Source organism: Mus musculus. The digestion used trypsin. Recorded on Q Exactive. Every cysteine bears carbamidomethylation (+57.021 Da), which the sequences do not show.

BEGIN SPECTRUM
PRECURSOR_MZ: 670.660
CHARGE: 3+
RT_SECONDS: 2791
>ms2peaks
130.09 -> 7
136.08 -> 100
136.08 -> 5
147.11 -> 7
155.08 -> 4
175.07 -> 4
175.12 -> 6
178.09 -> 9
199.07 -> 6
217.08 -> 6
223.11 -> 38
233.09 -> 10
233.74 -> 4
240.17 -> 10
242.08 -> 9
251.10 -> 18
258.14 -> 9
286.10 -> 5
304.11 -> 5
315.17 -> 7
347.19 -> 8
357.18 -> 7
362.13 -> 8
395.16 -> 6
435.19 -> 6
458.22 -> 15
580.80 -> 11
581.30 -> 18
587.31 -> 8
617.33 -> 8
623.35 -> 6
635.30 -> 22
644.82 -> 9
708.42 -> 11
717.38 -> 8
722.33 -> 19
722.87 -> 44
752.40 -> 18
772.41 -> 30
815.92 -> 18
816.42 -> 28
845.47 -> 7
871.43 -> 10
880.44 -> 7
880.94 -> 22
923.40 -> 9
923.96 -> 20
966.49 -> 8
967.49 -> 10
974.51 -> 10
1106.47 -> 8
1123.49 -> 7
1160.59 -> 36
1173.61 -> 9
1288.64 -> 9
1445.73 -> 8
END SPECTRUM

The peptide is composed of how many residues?
Residues: 17.

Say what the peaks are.
147.11 is y1 +K; 347.19 is y3 +AE; 717.38 is y6 +LEQ; 845.47 is y7 +K; 974.51 is y8 +E; 1173.61 is y10 +AQ; 587.31 is y10(2+); 1288.64 is y11 +D; 644.82 is y11(2+); 722.87 is y12(2+) +K[Formyl]; 772.41 is y13(2+) +V; 815.92 is y14(2+) +S; 880.44 is y15(2+) +E; 923.96 is y16(2+) +S; 251.10 is b2 +YS; 722.33 is b6; 130.09 is y1-17; 258.14 is y2-18; 458.22 is y4-17; 871.43 is y15-18(2+); 233.09 is b2-18; 362.13 is b3-18; 223.11 is a2; 199.07 is SE-18 internal; 217.08 is SE internal; 286.10 is SES-18 internal; 304.11 is SES internal; 136.08 is Y immonium; 816.42 is y14(2+) 13C

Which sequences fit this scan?
YSESVK[Formyl]DAQEKLEQAEK (probable)

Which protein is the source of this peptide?
Tropomyosin beta chain (Tpm2, P58774), residues 60 to 76.